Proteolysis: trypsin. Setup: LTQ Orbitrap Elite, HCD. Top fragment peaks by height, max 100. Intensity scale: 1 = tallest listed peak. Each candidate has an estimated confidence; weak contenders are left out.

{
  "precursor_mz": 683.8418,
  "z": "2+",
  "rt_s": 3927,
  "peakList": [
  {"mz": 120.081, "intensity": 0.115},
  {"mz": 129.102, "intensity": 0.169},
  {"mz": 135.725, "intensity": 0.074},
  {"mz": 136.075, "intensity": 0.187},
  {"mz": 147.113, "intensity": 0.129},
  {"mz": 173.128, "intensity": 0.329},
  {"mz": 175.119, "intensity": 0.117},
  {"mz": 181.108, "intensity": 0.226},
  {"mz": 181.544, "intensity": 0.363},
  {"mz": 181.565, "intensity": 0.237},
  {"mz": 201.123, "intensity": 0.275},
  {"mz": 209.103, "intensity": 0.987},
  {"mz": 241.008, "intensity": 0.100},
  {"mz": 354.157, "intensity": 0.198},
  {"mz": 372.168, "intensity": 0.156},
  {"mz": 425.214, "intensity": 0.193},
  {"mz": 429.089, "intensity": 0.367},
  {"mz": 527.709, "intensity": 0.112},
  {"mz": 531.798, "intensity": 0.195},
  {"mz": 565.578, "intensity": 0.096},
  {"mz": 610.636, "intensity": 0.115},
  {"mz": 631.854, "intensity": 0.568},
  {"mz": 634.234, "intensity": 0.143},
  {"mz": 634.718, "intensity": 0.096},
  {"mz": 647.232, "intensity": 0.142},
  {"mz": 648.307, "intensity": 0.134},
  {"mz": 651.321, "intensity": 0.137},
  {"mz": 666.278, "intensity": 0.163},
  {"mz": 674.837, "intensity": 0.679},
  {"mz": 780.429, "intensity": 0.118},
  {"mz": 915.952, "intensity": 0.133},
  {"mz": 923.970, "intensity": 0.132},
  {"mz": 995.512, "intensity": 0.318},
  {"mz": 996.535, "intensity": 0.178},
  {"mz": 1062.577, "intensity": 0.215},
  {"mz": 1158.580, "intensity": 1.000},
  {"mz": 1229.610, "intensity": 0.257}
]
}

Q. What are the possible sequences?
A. HAYSQLLESYR [99%]

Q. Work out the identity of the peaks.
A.
1158.580 y9
209.103 b2
674.837 precursor-18^2
995.512 y8
1229.610 y10
181.108 a2
354.157 b3-18
425.214 y3
136.075 imm(Y)
372.168 b3
780.429 y6
175.119 y1

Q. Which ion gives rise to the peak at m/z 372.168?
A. The signal at m/z 372.168 is annotated b3: the first 3 residues (HAY), charge 1+.